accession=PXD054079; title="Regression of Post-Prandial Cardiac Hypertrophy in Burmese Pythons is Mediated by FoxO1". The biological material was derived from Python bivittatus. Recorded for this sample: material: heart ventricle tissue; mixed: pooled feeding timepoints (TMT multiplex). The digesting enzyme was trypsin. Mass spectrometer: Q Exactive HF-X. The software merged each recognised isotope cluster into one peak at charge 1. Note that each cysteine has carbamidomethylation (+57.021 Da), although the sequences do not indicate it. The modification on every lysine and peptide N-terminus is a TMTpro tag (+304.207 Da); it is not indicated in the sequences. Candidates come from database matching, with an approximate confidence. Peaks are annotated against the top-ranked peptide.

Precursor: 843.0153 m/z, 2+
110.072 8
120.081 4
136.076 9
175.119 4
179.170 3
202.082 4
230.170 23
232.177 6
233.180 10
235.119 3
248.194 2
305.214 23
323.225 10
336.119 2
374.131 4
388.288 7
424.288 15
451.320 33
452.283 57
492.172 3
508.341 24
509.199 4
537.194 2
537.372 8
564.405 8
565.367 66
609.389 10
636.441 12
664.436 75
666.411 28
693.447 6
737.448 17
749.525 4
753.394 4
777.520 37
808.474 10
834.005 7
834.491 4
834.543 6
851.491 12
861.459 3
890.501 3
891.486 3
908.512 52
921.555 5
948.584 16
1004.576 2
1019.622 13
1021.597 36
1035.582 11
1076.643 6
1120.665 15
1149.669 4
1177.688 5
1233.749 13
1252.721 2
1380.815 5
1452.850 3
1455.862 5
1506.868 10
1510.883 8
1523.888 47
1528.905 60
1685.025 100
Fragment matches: y1 +K (451.32), y2 +G (508.34), y3 +T (609.39), y4 +G (666.41), y5 +A (737.45), y6 +N (851.49), y7 +G (908.51), y8 +I (1021.60), y9 +V (1120.67), y10 +L (1233.75), b1 +F (452.28), b2 +L (565.37), b3 +V (664.44), b4 +I (777.52), b5 +G (834.54), b6 +N (948.58), b7 +A (1019.62), b8 +G (1076.64), b9 +T (1177.69), y7-H2O (890.50), y7-NH3 (891.49), y8-NH3 (1004.58), a1 (424.29), a2 (537.37), a3 (636.44), a4 (749.53), parent-H2O++ (834.01), parent (1685.03), imm(F) (120.08), tag ion (305.21)
Proposed peptide: FLVIGNAGTGK
Confidence: 99%
Also possible: none in contention
Formula: C65[13C]14H131N15[15N]4O20; Calculated mass: 1684.0169 Da; Precursor mass error: -0.5 ppm; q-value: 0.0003; Source protein: Ras-related protein Rab-4 (LOC103050447, A0A9F5IWJ5); Protein positions: 21-31; Taxon: Python bivittatus; Neutral mass: 1684.016 Da; Order not fixed by the main ion series: none